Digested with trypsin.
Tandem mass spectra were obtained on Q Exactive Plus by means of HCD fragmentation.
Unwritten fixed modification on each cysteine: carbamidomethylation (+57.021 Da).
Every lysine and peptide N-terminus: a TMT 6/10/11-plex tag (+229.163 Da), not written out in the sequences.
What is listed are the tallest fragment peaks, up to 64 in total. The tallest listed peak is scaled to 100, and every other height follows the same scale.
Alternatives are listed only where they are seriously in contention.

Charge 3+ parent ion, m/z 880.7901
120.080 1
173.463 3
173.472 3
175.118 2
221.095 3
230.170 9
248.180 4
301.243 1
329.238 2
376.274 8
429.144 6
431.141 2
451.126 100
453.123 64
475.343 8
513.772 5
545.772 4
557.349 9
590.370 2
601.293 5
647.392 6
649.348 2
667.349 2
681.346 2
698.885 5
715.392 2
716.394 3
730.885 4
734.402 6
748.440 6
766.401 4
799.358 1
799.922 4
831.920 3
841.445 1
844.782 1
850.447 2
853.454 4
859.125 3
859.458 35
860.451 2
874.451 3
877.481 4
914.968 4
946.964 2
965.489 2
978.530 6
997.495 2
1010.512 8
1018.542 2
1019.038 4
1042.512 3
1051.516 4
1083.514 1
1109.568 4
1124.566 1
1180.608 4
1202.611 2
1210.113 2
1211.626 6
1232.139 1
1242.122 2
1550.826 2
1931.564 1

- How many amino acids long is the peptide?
  It has 20 residues.

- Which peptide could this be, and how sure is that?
  VLDM(ox)RDDGTIVAMTETGDVK - 0.99

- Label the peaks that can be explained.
  230.170: tag ion
301.243: a1+
329.238: b1+
376.274: y1+
475.343: y2+
545.772: b7++
557.349: b3+
590.370: y3+
647.392: y4+
681.346: b10++
730.885: b11++
748.440: y5+
766.401: b12++
831.920: b13++
859.458: prec-CH4SO+++
860.451: y6-NH3+
877.481: y6+
946.964: b15++
978.530: y7+
997.495: b16++
1010.512: y17-CH4SO++
1042.512: y17++
1083.514: b18++
1109.568: y8+
1180.608: y9+
1550.826: y13+